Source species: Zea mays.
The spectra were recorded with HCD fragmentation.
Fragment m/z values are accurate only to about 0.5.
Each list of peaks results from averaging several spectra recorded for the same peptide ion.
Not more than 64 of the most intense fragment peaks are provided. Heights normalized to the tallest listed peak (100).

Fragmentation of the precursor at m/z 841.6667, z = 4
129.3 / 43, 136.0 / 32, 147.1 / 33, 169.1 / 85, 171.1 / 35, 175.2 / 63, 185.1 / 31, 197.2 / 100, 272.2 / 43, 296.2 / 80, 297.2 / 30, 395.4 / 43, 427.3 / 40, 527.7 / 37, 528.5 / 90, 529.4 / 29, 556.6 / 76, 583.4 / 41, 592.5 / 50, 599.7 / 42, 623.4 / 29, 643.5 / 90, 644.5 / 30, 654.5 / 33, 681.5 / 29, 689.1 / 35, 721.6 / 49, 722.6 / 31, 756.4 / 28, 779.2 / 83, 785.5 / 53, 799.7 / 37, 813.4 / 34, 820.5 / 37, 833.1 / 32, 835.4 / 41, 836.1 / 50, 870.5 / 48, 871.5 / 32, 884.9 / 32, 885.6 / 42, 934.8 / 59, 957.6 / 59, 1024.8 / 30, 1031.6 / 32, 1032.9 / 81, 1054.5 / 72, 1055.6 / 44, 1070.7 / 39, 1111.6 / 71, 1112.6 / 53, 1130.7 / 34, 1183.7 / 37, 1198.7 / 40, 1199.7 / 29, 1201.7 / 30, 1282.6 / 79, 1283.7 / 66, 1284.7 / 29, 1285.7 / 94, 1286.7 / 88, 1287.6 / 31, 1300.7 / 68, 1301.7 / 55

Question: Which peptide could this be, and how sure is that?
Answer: IGTEVFQHDSSVPVVVLDGVSSGPSGGLDTHDR - confident

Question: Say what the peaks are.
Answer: y1 at 175.2 | y3 at 427.3 | y4 at 528.5 | y6 at 756.4 | y7 at 813.4 | y8 at 870.5 | y9 at 957.6 | y10 at 1054.5 | y11 at 1111.6 | y12 at 1198.7 | y13 at 1285.7 | y16^2 at 779.2 | y17^2 at 835.4 | y19^2 at 934.8 | y19^3 at 623.4 | y21^2 at 1032.9 | y21^3 at 689.1 | b3 at 272.2 | b11 at 1201.7 | b12 at 1300.7 | b12-H2O at 1282.6 | y5 or y13^2 at 643.5 | y4 isotope at 529.4 | y8 isotope at 871.5 | y10 isotope at 1055.6 | y11 isotope at 1112.6 | y12 isotope at 1199.7 | b12-H2O isotope at 1283.7 | y13 isotope at 1286.7 | b12 isotope at 1301.7

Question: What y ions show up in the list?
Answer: y1, y3, y4, y6, y7, y8, y9, y10, y11, y12, y13, y16, y17, y19 and y21.

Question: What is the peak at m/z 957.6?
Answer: The ion at m/z 957.6 is y9, corresponding to the last 9 residues (SGGLDTHDR), charge 1+.